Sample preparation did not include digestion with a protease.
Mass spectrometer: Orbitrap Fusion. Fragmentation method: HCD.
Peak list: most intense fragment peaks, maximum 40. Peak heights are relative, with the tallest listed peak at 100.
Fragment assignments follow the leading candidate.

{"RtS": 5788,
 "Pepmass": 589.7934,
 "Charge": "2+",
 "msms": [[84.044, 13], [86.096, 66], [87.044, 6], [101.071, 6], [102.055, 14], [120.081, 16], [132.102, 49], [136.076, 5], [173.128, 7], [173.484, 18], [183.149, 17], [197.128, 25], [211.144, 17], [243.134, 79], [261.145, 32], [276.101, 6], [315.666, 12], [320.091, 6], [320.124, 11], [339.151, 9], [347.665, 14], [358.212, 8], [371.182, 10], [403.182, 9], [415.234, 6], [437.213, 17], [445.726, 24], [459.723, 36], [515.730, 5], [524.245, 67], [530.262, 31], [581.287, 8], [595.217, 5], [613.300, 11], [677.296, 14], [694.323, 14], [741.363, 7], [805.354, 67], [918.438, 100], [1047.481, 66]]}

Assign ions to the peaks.
* 84.044 = immonium E-H2O
* 86.096 = immonium L/I
* 101.071 = immonium Q
* 102.055 = immonium E
* 120.081 = immonium F
* 132.102 = y1+
* 183.149 = a2+
* 211.144 = b2+
* 243.134 = y2-H2O+
* 261.145 = y2+
* 276.101 = internal-M(ox)Q
* 320.091 = internal-GDM(ox)
* 320.124 = internal-FGD
* 358.212 = b3+
* 415.234 = b4+
* 530.262 = b5+
* 613.300 = b6-CH4SO+
* 677.296 = b6+
* 805.354 = b7+
* 918.438 = b8+
* 1047.481 = b9+

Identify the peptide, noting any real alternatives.
PLFGDM(ox)QIEL
Chance of being right: 99%

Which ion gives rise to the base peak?
For m/z 918.438, the assignment is b8+: the first 8 residues (PLFGDMQI), charge 1+.

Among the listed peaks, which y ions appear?
y1 and y2.

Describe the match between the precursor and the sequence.
Theory gives m/z 589.7917; the error is then +2.8 ppm.

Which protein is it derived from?
Cytoplasmic FMR1-interacting protein 1 (CYFIP1, Q7L576), residues 306 to 315; the same sequence is also encoded elsewhere (other genes: 1).